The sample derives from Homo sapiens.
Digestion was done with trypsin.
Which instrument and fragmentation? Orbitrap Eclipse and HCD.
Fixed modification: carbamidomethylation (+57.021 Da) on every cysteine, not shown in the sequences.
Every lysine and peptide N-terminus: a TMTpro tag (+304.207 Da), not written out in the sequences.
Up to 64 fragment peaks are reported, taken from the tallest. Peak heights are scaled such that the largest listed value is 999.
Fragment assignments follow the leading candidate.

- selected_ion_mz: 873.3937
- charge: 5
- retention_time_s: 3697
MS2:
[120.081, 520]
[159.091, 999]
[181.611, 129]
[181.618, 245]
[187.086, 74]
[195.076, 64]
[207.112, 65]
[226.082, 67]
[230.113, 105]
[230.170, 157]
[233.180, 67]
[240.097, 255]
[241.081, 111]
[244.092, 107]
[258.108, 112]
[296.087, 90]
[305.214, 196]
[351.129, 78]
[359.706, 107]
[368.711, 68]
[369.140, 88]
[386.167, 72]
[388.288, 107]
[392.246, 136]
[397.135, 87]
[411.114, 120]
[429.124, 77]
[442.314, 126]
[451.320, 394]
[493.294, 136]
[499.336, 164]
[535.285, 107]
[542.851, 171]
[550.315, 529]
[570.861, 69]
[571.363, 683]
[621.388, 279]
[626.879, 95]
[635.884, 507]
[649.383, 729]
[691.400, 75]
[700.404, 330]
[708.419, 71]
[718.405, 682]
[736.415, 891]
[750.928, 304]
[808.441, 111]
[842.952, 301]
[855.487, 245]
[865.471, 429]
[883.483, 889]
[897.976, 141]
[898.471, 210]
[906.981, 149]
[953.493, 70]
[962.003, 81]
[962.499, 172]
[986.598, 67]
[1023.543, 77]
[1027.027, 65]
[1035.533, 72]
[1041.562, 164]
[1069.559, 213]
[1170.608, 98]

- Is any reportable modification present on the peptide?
  Yes. To report: phosphorylation on S11 and phosphorylation on S20.

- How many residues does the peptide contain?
  Number of residues: 29.

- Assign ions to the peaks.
  y1 +K at 451.320, y2 2+ +K at 442.314, y3 2+ +N at 499.336, y4 2+ +S at 542.851, y5 2+ +G at 571.363, y6 2+ +E at 635.884, y7 2+ +E at 700.404, y8 2+ +T at 750.928, y9 2+ +D at 808.441, b1 +S at 392.246, b2 +T at 493.294, b3 +G at 550.315, b4 +V at 649.383, b5 +S at 736.415, b6 +F at 883.483, b7 +W at 1069.559, b8 +T at 1170.608, y6-H2O 2+ at 626.879, y7-H2O 2+ at 691.400, y10-H3PO4 2+ at 842.952, y11-H3PO4 2+ at 906.981, y13-H3PO4 2+ at 1035.533, b5-H2O at 718.405, b6-H2O at 865.471, a4 at 621.388, a5 at 708.419, a6 at 855.487, a7 at 1041.562, internal TQ at 230.113, internal EQ-H2O at 240.097, internal QD at 244.092, internal EQ at 258.108, internal QEQ at 386.167, immonium F at 120.081, immonium W at 159.091, cleaved tag at 305.214

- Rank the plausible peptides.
  - STGVSFWTQDS[Phospho]DENEQEQQS[Phospho]DTEEGSNKK (0.95)

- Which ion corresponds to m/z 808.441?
  At m/z 808.441 the ion is y9 2+, which denotes the last 9 residues (DTEEGSNKK), charge 2+.

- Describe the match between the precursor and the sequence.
  By calculation the m/z is 873.3934, which means an error of +0.3 ppm.

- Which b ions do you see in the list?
  b1, b2, b3, b4, b5, b6, b7 and b8.